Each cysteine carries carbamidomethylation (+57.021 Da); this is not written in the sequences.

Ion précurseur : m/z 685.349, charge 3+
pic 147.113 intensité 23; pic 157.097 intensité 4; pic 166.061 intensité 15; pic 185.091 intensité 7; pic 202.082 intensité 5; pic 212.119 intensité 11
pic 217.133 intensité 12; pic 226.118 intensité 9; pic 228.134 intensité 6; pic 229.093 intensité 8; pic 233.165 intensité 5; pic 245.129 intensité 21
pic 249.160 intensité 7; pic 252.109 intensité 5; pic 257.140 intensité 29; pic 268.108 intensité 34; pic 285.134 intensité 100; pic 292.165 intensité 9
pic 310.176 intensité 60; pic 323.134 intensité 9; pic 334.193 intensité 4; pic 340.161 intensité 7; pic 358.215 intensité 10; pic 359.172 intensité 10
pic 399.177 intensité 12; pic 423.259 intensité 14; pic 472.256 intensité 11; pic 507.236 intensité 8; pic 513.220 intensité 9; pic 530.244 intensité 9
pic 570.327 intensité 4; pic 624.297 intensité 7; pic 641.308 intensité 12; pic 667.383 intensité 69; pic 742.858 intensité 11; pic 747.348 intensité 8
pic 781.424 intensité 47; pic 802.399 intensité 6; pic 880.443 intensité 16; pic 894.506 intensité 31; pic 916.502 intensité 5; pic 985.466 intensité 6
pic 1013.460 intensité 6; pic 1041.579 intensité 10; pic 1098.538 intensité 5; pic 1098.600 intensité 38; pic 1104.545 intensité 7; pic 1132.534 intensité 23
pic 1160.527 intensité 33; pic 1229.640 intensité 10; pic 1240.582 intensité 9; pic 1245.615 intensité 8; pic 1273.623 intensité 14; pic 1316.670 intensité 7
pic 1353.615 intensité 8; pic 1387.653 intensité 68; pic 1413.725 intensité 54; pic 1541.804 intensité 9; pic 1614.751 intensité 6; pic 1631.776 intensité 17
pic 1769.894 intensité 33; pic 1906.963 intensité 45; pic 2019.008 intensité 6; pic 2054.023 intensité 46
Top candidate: FHNNKPSMGFLNPFIYK
Probability correct: 99%
Runners-up: none close
Share of listed intensity explained: 83%
Protein: Tripeptidyl-peptidase 1 (NEMVEDRAFT_v1g242624, A7S3J9)
Protein positions: 511-527
Order taken from the database: none
Fragment matches:
147.113,y1+
310.176,y2+
423.259,y3+
570.327,y4+
667.383,y5+
334.193,y5++
781.424,y6+
894.506,y7+
1041.579,y8+
1098.600,y9+
1229.640,y10+
1316.670,y11+
1413.725,y12+
1541.804,y13+
1769.894,y15+
1906.963,y16+
285.134,b2+
399.177,b3+
513.220,b4+
641.308,b5+
1013.460,b9+
507.236,b9++
1160.527,b10+
1273.623,b11+
1387.653,b12+
742.858,b13++
1631.776,b14+
292.165,y2-H2O+
1614.751,b14-NH3+
257.140,a2+
985.466,a9+
1132.534,a10+
1245.615,a11+
2054.023,parent+
157.097,int. PS-CO
185.091,int. PS
217.133,int. PF-CO
228.134,int. LN
229.093,int. NN
245.129,int. PF
252.109,int. HN
359.172,int. NPF
472.256,int. FLNP

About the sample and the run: Origin (species): Nematostella vectensis. Peptides were produced with trypsin as the protease. The data come from Q Exactive. Fragments with a clear isotope pattern were recalculated as singly charged ions.